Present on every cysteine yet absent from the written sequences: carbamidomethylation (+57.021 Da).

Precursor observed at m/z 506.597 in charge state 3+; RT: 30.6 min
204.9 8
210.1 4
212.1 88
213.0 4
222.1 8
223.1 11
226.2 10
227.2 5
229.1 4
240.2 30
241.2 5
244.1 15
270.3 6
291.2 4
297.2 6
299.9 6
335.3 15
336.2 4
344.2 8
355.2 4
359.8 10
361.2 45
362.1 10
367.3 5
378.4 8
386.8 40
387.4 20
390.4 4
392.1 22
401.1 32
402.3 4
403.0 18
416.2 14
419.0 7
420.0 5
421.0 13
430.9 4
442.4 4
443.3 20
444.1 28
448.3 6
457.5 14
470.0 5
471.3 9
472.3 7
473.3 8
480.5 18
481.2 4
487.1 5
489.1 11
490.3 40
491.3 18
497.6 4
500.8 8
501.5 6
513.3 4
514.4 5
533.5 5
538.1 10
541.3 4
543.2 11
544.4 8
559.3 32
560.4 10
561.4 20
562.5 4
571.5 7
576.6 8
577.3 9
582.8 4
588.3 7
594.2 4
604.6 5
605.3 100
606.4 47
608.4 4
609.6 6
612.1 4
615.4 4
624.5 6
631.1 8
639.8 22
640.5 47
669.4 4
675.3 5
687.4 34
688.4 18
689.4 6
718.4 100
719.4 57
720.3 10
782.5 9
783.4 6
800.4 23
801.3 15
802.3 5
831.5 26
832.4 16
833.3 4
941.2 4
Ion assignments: y5 (718.4) | y4 (605.3) | a2 (212.1) | y5 isotope (719.4) | y4 isotope (606.4) | y2 (361.2) | b10+++ (386.8) | y3 (490.3) | b6 (687.4) | b7++ (401.1) | b5 (559.3) | b2 (240.2) | b4 (444.1) | y6 (831.5) | b7 (800.4) | y10++ (639.8) | b6 isotope (688.4) | y7++ (480.5) | y3 isotope (491.3) | y6 isotope (832.4) | b7 isotope (801.3) | b6-H2O++ (335.3) | b8++ (457.5) | y6++ or a4 (416.2) | b5 isotope (560.4) | y8++ (538.1) | y2 isotope (362.1) | y5++ (359.8) | b2-H2O (222.1) | y3-NH3 (473.3) | b3 (297.2) | b5-H2O (541.3)
Candidate: [-17.0265]-QKGFDKIIDEWR
Estimated probability: 99%
Modified residues: cyclisation to pyroglutamate on the N-terminus
Calculated monoisotopic mass: 1516.7674 Da
Explained intensity: 64%
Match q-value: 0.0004
Protein match: Myosin-4 (unc-54, P02566)
Residues: 1455-1466
Species: Caenorhabditis elegans
Precursor neutral mass: 1516.769 Da
Order not fixed by the main ion series: Q1-K2, W11-R12

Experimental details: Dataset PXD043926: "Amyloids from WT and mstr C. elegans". Sample origin: Caenorhabditis elegans. Recorded for this sample: strain: N2; genotype: wild type; material: whole worms; time: young adult; extract: amyloid enrichment (water-recovered, NaCl-precipitated insoluble fraction). The peptides result from digestion with trypsin. Instrument and fragmentation method: Orbitrap Fusion Lumos, HCD. MS2 resolution: low (0.5 m/z tolerance).